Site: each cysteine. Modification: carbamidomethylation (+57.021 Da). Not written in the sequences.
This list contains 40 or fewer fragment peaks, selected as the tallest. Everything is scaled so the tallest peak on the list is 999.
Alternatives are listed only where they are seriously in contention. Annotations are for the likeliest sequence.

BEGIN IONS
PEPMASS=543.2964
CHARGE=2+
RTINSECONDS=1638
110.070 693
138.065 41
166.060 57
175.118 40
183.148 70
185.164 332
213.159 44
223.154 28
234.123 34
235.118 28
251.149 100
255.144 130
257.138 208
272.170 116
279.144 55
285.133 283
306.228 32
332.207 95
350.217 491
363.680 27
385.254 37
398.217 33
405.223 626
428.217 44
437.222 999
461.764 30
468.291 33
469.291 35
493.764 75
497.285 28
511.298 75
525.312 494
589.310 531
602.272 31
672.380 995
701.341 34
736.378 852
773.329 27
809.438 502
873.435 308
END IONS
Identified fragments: H immonium (110.070), y1+ (175.118), a2+ (185.164), b2+ (213.159), int(IH-CO) (223.154), int(IH) (251.149), y2-NH3+ (255.144), int(HF-CO) (257.138), y2+ (272.170), int(HF) (285.133), b3-H2O+ (332.207), b3+ (350.217), y3+ (385.254), int(IHF) (398.217), y7-CH4SO++ (405.223), y7++ (437.222), y8-CH4SO++ (461.764), y4-CH4SO+ (468.291), a4+ (469.291), y8++ (493.764), b4+ (497.285), precursor-CH4SO++ (511.298), y5-CH4SO+ (525.312), y5+ (589.310), y6-CH4SO+ (672.380), b6+ (701.341), y6+ (736.378), y7-CH4SO+ (809.438), y7+ (873.435)
Match: VIHFGM[Oxidation]IPR (confident)
PTMs: oxidation on M6; Chemical formula: C50H80N14O11S; Calculated monoisotopic mass: 1084.5852 Da; Backbone bonds with an ion: 7 of 8; Protein match: Mg-chelatase subunit ChlI-like protein (Fjoh_4336, A5FBS5); Protein's organism: Flavobacterium johnsoniae; Order taken from the database: G5-M6

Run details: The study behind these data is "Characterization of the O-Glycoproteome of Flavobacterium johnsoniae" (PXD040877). In terms of species, the sample is from Flavobacterium johnsoniae UW101. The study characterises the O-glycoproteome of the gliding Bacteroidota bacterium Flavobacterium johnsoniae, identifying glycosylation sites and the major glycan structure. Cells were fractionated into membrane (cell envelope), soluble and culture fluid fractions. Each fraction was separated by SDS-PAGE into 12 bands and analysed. Experimental condition: strain: UW101; material: soluble fraction; extract: SDS-PAGE gel bands, trypsin digest. The digestion used trypsin. The mass spectrometer used for acquisition was Orbitrap Fusion Lumos.